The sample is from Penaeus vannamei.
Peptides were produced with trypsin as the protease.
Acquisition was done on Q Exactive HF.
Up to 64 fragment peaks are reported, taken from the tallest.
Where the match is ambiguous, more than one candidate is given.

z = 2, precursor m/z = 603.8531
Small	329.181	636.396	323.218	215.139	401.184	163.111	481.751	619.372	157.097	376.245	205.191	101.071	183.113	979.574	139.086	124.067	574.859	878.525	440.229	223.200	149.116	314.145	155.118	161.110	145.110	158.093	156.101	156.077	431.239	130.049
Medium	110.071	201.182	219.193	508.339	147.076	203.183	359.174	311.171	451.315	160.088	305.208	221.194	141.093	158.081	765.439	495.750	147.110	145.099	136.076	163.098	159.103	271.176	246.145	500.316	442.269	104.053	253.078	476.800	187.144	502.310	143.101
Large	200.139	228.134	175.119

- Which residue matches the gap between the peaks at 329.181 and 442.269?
  Gap of 113.088 observed, consistent with residue mass 113.084 for leucine or isoleucine (L/I).

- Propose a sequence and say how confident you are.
  NITLEQGK(+304.21) - confident, 99%

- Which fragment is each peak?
  451.315 y1, 508.339 y2, 636.396 y3, 765.439 y4, 878.525 y5, 979.574 y6, 228.134 b2, 329.181 b3, 442.269 b4, 619.372 y3-NH3, 311.171 b3-H2O, 200.139 a2, 101.071 immonium Q

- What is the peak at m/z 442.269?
  It is b4 at m/z 442.269: the first 4 residues (NITL), charge 1+.

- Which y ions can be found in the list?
  y1, y2, y3, y4, y5 and y6.